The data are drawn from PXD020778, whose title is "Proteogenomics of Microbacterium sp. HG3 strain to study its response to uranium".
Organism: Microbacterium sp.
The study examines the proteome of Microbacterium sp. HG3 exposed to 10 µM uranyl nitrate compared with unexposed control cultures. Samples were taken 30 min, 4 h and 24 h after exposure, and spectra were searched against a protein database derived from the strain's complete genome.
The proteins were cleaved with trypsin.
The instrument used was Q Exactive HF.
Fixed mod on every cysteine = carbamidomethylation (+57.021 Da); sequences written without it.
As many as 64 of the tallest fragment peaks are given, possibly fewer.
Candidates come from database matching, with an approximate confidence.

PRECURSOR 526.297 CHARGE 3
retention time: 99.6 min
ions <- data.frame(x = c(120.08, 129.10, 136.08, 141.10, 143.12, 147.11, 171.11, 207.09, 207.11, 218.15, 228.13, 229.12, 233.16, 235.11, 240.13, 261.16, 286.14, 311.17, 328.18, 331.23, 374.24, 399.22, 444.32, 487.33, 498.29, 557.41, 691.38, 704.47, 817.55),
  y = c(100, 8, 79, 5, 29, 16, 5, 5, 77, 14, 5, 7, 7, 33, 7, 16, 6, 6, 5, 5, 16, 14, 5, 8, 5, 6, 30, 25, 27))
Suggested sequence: AVDLVQLFPAAAYAK
How sure: 99%
Other candidates: -
Mods: none; Chemical formula: C75H117N17O20; Monoisotopic mass: 1575.8661 Da; Backbone bonds with an ion: 7 of 14; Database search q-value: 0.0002; Stretches of unproven order: A1-V2, Q6-F8, P9-Y13
Peaks accounted for: F immonium at 120.08; y1-H2O at 129.10; Y immonium at 136.08; a2 at 143.12; y1 at 147.11; b2 at 171.11; y2 at 218.15; int VQ at 228.13; int DL at 229.12; int LF-CO at 233.16; int PAA at 240.13; int LF at 261.16; b3 at 286.14; int PAAA at 311.17; int VDL at 328.18; b4 at 399.22; b5 at 498.29; y7 at 691.38
Probably mixed in: AYLFLLLAK, charge 2, m/z 526.33; its peaks: b2 at 235.11; y3 at 331.23; y4 at 444.32; y6 at 704.47; y7 at 817.55